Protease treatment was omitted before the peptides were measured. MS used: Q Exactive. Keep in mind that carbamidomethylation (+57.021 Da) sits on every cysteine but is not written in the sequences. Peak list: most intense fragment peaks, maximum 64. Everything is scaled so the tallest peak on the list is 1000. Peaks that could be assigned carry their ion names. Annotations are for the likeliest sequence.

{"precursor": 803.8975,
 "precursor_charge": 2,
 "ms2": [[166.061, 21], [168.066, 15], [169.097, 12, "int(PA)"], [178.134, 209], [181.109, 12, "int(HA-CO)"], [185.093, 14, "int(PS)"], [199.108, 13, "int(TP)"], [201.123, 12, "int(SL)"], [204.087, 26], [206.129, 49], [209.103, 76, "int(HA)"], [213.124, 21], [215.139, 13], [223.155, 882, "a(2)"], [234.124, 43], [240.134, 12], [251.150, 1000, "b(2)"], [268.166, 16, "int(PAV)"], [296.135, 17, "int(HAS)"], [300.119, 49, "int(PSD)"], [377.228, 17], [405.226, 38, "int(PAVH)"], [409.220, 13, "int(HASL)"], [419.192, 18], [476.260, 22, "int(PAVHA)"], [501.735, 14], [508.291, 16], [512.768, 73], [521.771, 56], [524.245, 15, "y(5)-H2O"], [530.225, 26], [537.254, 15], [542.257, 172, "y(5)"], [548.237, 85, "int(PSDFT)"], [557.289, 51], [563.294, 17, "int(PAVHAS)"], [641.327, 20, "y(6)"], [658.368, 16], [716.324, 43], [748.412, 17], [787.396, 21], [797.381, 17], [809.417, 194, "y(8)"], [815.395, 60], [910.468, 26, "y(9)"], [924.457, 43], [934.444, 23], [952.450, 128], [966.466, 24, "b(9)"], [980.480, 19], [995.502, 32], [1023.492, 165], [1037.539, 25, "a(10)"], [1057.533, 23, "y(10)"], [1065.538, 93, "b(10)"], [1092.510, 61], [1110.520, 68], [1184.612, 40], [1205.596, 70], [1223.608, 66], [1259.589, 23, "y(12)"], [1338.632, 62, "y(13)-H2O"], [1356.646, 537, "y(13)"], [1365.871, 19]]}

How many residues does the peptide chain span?
A total of 15 residues.

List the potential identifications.
HLPSDFTPAVHASLD
Certainty: almost certain
Lower-ranked matches: -

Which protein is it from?
Hemoglobin subunit alpha (HBA, P01966, Bos taurus), residues 113 to 127.

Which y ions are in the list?
y5, y6, y8, y9, y10, y12 and y13.

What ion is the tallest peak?
The signal at m/z 251.150 corresponds to b(2), namely the first 2 residues (HL), charge 1+.

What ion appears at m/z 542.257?
Peak m/z 542.257 -> y(5): the last 5 residues (HASLD), charge 1+.